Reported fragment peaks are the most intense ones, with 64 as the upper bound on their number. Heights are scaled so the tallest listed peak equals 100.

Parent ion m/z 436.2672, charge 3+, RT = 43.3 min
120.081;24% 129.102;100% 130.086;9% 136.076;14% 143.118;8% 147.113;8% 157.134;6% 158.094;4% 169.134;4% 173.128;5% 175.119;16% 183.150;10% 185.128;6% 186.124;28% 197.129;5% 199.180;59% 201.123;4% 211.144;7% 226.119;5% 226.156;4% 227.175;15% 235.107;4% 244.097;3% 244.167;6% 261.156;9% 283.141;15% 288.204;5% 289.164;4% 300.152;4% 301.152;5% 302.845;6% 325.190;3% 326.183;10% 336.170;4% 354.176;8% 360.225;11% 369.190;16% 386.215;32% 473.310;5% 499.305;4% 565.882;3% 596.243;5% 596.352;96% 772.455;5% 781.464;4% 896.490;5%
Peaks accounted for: 175.119 [y(1)]; 289.164 [y(3)]; 386.215 [y(4)]; 499.305 [y(5)]; 596.352 [y(6)]; 781.464 [y(8)]; 896.490 [y(9)]; 227.175 [b(2)]; 158.094 [y(1)-NH3]; 369.190 [y(4)-NH3]; 199.180 [a(2)]; 157.134 [internal IA-CO]; 183.150 [internal PL-CO]; 185.128 [internal IA]; 186.124 [internal GK]; 211.144 [internal PL]; 226.156 [internal KP]; 301.152 [internal DGK]; 325.190 [internal LPGG]
Putative IDs: {"LIIADGKPLPGGR": "50%", "LILADGKPLPGGR": "50%"}
Mass alone cannot separate the I and L versions.
Neutral mass: 1305.780 Da

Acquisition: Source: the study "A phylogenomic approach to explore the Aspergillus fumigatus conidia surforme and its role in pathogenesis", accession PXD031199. Conditions of this sample: material: conidial surface peptides (trypsin shaving); medium: potato dextrose agar. Peptides were produced with trypsin as the protease. Data were collected on Q Exactive HF.